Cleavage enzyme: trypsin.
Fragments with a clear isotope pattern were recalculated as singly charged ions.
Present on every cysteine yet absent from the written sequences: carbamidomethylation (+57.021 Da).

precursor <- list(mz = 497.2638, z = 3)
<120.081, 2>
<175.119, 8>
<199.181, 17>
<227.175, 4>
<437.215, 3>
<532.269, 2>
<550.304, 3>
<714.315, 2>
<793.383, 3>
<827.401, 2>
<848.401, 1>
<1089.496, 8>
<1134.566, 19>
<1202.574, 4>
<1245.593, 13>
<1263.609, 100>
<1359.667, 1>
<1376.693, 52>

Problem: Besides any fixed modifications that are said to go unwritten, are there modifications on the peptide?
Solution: No modification to report.

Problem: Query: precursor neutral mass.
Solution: Evaluating 3 × (m/z − 1.00728) gives 1488.770 Da.

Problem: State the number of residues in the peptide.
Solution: The peptide has 12 residues.

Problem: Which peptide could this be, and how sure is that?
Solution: IIEANRNEIFDR (99%)

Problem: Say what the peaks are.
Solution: 175.119 = y1, 437.215 = y3, 550.304 = y4, 793.383 = y6, 532.269 = y8++, 1134.566 = y9, 1263.609 = y10, 1376.693 = y11, 227.175 = b2, 1245.593 = y10-H2O, 1359.667 = y11-NH3, 199.181 = a2, 120.081 = F immonium

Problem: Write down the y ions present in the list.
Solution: y1, y3, y4, y6, y8, y9, y10 and y11.

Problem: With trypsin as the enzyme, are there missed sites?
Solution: 1 missed, following R6.

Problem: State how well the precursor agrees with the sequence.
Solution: The calculated value is m/z 497.2634, and the resulting error is +0.7 ppm.